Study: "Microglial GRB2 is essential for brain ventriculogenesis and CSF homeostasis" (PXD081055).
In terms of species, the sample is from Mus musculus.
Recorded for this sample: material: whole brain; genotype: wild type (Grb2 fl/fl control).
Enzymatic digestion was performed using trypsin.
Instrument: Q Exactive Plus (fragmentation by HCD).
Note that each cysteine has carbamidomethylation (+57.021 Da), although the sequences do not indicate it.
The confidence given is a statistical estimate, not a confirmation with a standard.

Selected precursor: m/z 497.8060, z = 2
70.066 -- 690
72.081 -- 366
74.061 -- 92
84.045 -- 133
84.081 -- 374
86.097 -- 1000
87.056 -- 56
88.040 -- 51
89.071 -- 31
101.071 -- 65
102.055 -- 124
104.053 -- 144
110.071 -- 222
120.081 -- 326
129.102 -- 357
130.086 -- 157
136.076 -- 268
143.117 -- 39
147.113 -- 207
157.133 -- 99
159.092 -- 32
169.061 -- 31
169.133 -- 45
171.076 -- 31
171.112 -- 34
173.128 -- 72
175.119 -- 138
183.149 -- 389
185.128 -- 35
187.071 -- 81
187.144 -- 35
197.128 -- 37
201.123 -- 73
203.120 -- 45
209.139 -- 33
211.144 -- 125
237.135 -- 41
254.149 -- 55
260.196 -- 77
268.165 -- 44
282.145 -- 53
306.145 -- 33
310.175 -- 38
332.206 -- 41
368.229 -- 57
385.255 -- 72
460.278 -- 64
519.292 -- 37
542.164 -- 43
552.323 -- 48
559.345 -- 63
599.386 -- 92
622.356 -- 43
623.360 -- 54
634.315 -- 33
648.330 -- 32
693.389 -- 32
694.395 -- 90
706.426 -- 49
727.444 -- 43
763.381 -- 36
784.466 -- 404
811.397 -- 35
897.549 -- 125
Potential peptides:
#1 PLGQTLPLR 99%
Error: +0.3 ppm
Share of listed intensity explained: 45%
Protein match: Echinoderm microtubule-associated protein-like 1 (Eml1, Q05BC3)
Position in protein: 86-94
Organism: Mus musculus
Measured neutral mass: 993.597 Da
Marked peaks:
immonium L/I 86.097
immonium P 70.066
y7 784.466
a2 183.149
y1 175.119
immonium Q-NH3 84.045
y8 897.549
b2 211.144
y5 599.386
immonium T 74.061
y3 385.255
immonium Q 101.071
y3-NH3 368.229
b3 268.165
y6 727.444
internal LG-CO 143.117
internal LG 171.112